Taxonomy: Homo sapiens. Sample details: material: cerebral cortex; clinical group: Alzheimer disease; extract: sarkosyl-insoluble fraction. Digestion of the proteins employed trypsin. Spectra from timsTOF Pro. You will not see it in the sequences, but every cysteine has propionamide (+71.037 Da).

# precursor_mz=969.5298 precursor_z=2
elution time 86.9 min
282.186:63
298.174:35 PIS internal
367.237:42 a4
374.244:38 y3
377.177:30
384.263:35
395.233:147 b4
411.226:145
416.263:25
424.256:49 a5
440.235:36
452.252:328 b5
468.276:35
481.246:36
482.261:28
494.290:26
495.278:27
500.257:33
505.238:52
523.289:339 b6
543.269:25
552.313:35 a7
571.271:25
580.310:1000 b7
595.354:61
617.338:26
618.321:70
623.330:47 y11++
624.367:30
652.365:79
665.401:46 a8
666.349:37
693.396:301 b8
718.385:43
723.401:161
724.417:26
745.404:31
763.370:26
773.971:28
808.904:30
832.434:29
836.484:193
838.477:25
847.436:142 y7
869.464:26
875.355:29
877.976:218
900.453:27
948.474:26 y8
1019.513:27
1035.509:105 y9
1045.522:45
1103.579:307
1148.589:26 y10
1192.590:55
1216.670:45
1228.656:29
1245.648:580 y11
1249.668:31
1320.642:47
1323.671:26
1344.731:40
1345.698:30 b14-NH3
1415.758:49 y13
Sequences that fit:
1. [-17.0265]-QAVLGAGLPISTPCTTINK (prob. 99%)
Mods: cyclisation to pyroglutamate on the N-terminus | Formula: C85H144N22O27S | Theoretical neutral mass: 1937.0292 Da | Precursor error: +8.2 ppm | Explained intensity: 58% | Backbone bonds with an ion: 10 of 18 | Source protein: Acetyl-CoA acetyltransferase, mitochondrial (ACAT1, P24752) | Position in protein: 106-124
Probably mixed in: IAPLAEGALPYNLAELQR, 2+, precursor 970.04. Ions: 416.263 y3, 652.365 b7, 723.401 b8, 836.484 b9, 1103.579 y9, 1216.670 y10, 1344.731 y12